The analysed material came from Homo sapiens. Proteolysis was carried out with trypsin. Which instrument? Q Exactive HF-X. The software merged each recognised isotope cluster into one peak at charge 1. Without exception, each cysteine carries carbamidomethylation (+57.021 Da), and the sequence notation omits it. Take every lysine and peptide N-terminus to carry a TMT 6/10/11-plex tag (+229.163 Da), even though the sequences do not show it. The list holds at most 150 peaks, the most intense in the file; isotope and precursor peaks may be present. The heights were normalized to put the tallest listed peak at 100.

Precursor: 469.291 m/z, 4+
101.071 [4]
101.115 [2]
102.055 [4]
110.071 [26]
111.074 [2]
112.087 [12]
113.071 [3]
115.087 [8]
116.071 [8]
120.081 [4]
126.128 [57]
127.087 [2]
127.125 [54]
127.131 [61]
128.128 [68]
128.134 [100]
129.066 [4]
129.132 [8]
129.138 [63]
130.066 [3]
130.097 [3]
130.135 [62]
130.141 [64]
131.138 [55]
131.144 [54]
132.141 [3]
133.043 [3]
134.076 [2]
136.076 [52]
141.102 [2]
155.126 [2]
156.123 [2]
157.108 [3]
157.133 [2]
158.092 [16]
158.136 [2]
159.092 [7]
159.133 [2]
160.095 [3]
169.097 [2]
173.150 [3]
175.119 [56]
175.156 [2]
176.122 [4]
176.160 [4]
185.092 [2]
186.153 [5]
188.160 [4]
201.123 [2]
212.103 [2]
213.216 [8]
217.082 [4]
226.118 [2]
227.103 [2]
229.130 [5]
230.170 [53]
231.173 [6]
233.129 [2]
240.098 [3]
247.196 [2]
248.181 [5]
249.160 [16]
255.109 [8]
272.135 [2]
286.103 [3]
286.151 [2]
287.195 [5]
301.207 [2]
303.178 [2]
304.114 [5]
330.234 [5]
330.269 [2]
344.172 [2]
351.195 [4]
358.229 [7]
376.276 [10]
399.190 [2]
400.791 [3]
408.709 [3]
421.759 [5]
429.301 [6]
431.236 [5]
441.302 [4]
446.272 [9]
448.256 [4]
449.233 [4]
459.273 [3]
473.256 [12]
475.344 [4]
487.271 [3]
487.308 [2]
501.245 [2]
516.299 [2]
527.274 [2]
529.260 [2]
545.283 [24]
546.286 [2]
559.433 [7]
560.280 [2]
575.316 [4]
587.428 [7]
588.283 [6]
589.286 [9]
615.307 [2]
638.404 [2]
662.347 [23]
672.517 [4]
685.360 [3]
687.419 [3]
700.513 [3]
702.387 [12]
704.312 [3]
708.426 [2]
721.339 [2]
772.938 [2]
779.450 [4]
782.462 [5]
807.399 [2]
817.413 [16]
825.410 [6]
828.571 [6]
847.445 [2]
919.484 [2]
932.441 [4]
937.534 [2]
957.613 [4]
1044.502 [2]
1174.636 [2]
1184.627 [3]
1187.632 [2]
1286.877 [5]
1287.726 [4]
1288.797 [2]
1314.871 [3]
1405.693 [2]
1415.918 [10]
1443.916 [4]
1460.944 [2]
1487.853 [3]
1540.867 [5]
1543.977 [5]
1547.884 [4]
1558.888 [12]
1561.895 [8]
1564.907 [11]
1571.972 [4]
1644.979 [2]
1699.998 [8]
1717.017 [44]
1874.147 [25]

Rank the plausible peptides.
{"KLQEKEQQR": "confident, 99%"}

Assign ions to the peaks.
101.071 imm Q; 102.055 imm E; 112.087 imm R-NH3; 126.128 tag reporter; 127.125 tag reporter; 127.131 tag reporter; 128.128 tag reporter; 128.134 tag reporter; 129.132 tag reporter; 129.138 tag reporter; 130.135 tag reporter; 130.141 tag reporter; 131.138 tag reporter; 131.144 tag reporter; 132.141 tag reporter 13C; 157.108 y1-H2O; 158.092 y1-NH3; 175.119 y1; 176.122 y1 13C; 230.170 whole tag; 231.173 whole tag 13C; 286.151 y2-NH3; 303.178 y2; 431.236 y3; 459.273 y5++; 559.433 a1; 560.280 y4; 587.428 b1; 672.517 a2; 700.513 b2; 828.571 b3; 957.613 b4; 1174.636 y7; 1286.877 a5; 1287.726 y8; 1314.871 b5; 1415.918 a6; 1443.916 b6; 1543.977 a7; 1571.972 b7; 1874.147 precursor

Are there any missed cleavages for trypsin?
Uncut after K1 and K5; total 2.

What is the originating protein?
Misshapen-like kinase 1 (MINK1, Q8N4C8), residues 420 to 428.

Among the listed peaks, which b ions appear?
b1, b2, b3, b4, b5, b6 and b7.